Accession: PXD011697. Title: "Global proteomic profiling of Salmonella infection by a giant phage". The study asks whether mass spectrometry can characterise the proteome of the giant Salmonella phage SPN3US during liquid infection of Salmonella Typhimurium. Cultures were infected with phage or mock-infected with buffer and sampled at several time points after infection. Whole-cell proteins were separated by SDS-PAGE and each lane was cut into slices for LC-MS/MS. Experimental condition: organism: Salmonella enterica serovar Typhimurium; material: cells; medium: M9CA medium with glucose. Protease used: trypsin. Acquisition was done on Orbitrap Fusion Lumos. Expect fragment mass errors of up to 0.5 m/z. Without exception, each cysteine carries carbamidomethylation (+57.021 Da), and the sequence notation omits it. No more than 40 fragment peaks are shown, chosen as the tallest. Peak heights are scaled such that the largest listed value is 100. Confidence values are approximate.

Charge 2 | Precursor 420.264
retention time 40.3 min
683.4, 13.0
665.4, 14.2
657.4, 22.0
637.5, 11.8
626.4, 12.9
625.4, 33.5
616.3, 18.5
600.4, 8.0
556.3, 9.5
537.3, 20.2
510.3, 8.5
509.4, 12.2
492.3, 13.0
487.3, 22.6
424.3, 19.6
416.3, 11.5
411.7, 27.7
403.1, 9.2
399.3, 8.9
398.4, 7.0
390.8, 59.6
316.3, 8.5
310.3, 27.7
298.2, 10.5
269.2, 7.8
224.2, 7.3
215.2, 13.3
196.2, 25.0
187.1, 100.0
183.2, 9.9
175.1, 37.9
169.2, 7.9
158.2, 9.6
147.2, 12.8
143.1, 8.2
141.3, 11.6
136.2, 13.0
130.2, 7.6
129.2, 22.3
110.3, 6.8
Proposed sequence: [+26.0157]-RGLAIQR
Confidence: fair
Also possible: none
Neutral mass: 838.513 Da
Peak identities: 175.1 y1 | 487.3 y4 | 657.4 y6 | 537.3 b5 | 424.3 b4 | 665.4 b6 | 416.3 y3 | 183.2 b1 | 600.4 y5 | 269.2 b5++